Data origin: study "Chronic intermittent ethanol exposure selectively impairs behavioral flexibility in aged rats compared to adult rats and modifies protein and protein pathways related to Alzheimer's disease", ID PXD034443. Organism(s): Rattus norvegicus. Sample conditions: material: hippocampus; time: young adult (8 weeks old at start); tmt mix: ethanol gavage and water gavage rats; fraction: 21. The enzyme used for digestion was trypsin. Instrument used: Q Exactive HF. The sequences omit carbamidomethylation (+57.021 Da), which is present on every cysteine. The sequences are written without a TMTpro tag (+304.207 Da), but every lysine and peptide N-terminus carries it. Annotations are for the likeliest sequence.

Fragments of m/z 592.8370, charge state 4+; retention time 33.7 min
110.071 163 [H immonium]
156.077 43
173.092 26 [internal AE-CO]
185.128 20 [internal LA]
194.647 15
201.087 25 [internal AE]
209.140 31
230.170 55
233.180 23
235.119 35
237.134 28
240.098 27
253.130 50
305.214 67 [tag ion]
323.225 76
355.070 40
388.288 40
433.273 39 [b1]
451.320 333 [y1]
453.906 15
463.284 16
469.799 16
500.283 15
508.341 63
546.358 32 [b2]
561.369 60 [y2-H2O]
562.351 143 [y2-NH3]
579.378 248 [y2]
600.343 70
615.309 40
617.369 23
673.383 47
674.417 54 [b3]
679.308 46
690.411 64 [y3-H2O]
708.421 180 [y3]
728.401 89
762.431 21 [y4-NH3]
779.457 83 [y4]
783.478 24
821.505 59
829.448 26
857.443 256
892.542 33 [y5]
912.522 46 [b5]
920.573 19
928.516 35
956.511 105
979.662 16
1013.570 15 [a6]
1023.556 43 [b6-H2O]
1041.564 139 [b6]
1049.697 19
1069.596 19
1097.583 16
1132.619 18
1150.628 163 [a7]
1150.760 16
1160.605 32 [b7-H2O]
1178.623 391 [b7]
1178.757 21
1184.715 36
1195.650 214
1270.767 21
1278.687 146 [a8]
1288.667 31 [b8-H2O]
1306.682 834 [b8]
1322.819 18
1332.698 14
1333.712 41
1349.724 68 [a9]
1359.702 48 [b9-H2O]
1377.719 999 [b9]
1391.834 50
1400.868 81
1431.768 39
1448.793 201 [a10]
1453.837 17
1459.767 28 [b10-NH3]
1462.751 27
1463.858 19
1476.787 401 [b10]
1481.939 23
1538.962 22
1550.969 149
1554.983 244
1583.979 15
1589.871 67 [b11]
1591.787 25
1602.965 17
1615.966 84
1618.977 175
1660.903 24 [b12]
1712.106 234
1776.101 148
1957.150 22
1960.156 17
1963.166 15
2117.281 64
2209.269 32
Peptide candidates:
* QLQHTEHQAVLAEQK, probability 0.99
Modifications: only the fixed ones
Elemental formula: C91[13C]14H172N26[15N]4O31
Theoretical neutral mass: 2367.3156 Da
Mass error: +1.4 ppm
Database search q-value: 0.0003
Species: Rattus norvegicus
Residues the ladder does not order: H4-T5